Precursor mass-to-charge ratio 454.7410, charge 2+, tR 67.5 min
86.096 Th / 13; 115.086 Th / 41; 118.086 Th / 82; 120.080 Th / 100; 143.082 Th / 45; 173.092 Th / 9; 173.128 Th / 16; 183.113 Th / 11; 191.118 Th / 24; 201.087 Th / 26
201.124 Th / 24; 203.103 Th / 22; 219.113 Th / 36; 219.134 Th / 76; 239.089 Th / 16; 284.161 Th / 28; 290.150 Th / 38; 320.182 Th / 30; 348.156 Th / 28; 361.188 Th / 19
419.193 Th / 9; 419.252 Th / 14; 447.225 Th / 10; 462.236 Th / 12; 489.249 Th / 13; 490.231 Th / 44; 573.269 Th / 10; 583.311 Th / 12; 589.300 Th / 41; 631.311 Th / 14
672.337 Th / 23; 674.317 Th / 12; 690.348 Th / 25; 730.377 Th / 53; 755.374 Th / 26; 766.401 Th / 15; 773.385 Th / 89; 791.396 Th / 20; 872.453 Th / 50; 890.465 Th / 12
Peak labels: 118.086 -> y1 +V; 219.134 -> y2 +T; 320.182 -> y3 +T; 419.252 -> y4 +V; 766.401 -> y7 +FAE; 143.082 -> b2 +AA; 290.150 -> b3 +F; 361.188 -> b4 +A; 490.231 -> b5 +E; 589.300 -> b6 +V; 690.348 -> b7 +T; 791.396 -> b8 +T; 201.124 -> y2-18; 672.337 -> b7-18; 773.385 -> b8-18; 115.086 -> a2; 462.236 -> a5; 173.092 -> internal-AE-28; 191.118 -> internal-AF-28; 201.087 -> internal-AE; 203.103 -> internal-TT; 219.113 -> internal-AF; 348.156 -> internal-FAE; 419.193 -> internal-AFAE; 447.225 -> internal-FAEV; 120.080 -> F immonium
Candidates:
1. AAFAEVTTV - 0.99
Precursor error: +2.6 ppm
Bond coverage: 7 of 8
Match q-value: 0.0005
Precursor neutral mass: 907.467 Da
Order not fixed by the main ion series: none

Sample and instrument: Origin (species): Homo sapiens. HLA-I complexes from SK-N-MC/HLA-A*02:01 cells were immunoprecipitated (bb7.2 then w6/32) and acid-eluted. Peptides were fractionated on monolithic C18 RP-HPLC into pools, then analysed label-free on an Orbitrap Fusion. Sample details: run type: fraction series; strain: SK-N-MC expressing HLA-A*02:01; material: cells; health: Ewing sarcoma; treatment: untreated; extract: HLA class I peptides (bb7.2 immunoprecipitation); fraction: 8. Data were acquired on peptides that had not been treated with a protease. Spectra from Orbitrap Fusion.